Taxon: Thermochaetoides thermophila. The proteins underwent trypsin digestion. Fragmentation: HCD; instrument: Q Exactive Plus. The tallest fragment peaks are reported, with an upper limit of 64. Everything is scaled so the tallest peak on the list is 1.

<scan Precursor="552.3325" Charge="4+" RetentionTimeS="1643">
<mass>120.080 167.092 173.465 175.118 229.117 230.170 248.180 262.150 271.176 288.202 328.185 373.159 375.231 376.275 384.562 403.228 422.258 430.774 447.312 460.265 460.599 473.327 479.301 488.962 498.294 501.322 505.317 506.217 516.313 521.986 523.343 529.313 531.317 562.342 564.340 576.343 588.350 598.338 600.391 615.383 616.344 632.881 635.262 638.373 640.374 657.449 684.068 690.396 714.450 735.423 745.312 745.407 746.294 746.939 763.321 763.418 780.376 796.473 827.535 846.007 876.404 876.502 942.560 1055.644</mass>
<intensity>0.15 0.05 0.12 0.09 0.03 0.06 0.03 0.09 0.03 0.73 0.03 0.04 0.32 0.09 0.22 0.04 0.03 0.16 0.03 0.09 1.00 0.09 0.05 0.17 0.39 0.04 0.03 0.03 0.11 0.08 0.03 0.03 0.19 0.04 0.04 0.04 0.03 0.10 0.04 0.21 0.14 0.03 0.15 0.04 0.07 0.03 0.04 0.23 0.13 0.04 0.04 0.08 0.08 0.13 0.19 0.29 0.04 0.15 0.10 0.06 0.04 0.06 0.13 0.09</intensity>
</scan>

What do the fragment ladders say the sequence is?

The precursor ion at m/z 552.3325 carries charge 4+, so its neutral mass is 2205.301 Da.

Reading the y ions from the C-terminus, with water plus a proton (19.018) as the start:
y1 175.118: +156.100 = R
y2 288.202: +113.084 = L/I
y3 403.228: +115.026 = D
y4 516.313: +113.085 = L/I
y5 615.383: +99.070 = V
y6 714.450: +99.067 = V
y7 827.535: +113.085 = L/I
y8 942.560: +115.025 = D
y9 1055.644: +113.084 = L/I
Interval from the last y ion to the full peptide (MH+): 1150.66 = an open gap

That gives [1150.66]LDLVVLDLR; these steps do not settle the rest. Leu and Ile weigh the same, so both are written L.

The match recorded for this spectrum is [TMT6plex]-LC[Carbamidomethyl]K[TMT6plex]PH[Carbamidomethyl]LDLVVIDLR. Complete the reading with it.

1150.66: [TMT6plex]-LC[Carbamidomethyl]K[TMT6plex]PH[Carbamidomethyl], 1150.669 by calculation
Peptide mass: 2205.307 Da (calculated).

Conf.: 90%
Assignments:
  175.118 y1
  288.202 y2
  403.228 y3
  516.313 y4
  615.383 y5
  714.450 y6
  827.535 y7
  942.560 y8
  1055.644 y9
  430.774 b3 2+
  479.301 b4 2+
  576.343 b5 2+
  384.562 b5 3+
  632.881 b6 2+
  422.258 b6 3+
  690.396 b7 2+
  460.599 b7 3+
  746.939 b8 2+
  498.294 b8 3+
  796.473 b9 2+
  531.317 b9 3+
  846.007 b10 2+
  564.340 b10 3+
  640.374 b12 3+
  271.176 y2-NH3
  229.117 int LD
  328.185 int DLV
  230.170 tag ion